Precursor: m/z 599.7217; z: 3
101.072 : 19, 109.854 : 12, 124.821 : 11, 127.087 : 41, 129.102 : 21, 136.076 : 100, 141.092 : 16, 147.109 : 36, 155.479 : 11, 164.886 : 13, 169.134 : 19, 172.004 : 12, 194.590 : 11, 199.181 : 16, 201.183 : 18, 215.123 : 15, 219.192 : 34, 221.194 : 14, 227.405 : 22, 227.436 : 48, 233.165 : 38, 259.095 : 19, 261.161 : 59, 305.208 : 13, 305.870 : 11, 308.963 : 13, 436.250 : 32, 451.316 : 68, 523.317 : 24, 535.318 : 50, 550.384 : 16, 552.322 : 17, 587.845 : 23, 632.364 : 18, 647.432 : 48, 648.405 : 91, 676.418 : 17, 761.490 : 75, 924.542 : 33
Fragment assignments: 136.076: Y immonium, 436.250: b(1), 451.316: y(1), 535.318: b(2), 550.384: y(2), 647.432: y(3), 648.405: b(3), 761.490: b(4), 924.542: b(5)
Ranked matches:
- (itraq8)-MVLIYLLPVK(itraq8), probability 0.99
Formula: C73[13C]14H149N17[15N]2O18S
Share of listed intensity explained: 44%
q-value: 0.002
Neutral mass: 1796.143 Da
Residues the ladder does not order: none

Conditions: The sample derives from Capra hircus. Experimental condition: strain: Anhui white goat; material: ovary; itraq mix: prepubertal and pubertal ovaries. Protease: trypsin. The instrument used was Q Exactive HF.